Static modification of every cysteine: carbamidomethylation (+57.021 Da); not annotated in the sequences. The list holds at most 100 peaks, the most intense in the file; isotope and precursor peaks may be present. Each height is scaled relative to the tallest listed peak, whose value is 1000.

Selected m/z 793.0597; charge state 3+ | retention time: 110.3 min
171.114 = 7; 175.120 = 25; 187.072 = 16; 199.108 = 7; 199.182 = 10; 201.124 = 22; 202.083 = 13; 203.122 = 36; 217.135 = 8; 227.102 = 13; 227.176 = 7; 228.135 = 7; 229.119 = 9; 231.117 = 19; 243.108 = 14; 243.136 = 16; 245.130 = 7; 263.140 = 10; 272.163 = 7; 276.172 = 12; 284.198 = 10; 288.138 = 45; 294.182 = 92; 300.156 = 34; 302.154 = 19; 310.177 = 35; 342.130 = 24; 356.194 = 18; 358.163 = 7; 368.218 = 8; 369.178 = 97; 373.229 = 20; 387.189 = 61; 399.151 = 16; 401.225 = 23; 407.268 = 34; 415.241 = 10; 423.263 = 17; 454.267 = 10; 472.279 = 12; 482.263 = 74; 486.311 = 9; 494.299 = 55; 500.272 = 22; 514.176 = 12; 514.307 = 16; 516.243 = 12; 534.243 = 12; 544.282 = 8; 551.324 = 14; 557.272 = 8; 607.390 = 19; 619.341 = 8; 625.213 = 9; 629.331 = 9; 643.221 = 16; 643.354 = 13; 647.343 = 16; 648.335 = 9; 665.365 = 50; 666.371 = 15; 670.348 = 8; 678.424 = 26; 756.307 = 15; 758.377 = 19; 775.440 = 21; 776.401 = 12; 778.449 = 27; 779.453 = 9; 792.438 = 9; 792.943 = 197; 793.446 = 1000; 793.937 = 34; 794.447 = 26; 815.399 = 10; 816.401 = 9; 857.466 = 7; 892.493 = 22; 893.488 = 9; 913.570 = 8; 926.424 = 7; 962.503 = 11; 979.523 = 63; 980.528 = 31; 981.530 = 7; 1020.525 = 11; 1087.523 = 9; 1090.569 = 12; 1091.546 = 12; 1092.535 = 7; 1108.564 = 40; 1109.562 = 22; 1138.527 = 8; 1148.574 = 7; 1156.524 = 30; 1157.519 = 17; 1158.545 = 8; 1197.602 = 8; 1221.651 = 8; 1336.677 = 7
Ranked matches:
#1 VMGLLEDGPEN(deam)LESNINQLYK (prob. 0.98)
Modified residues: deamidation on N11; Chemical formula: C103H165N25O37S; Precursor mass error: +2.3 ppm; Share of listed intensity explained: 25%; Cleavages seen: 17 of 20; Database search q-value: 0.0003; From protein: Angiotensin-converting enzyme (B9X255); Residues: 423-443; Taxon: Bombyx mori; Order taken from the database: V1-M2, P9-E10, Y20-K21
Annotation: y2 (310.177), y3 (423.263), y4 (551.324), y5 (665.365), y6 (778.449), y7 (892.493), y8 (979.523), y9 (1108.564), y10 (1221.651), y11 (1336.677), b2 (231.117), b3 (288.138), b4 (401.225), b5 (514.307), b6 (643.354), b7 (758.377), b8 (815.399), b11 (1156.524), y5-17 (648.335), y8-17 (962.503), y9-17 (1091.546), a2 (203.122), a4 (373.229), a5 (486.311), GLL internal (284.198), MGL internal (302.154), PEN(deam) internal (342.130), INQ internal (356.194), LED internal (358.163), EDGP internal (399.151), MGLL internal (415.241), y5 isotope (666.371), y6 isotope (779.453), b8 isotope (816.401), y7 isotope (893.488), y8 isotope (980.528), y8 2nd isotope (981.530), y9 isotope (1109.562), b11 isotope (1157.519)

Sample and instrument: This sample is of Bombyx mori origin. Digested with trypsin. Instrument: Orbitrap Exploris 480, HCD.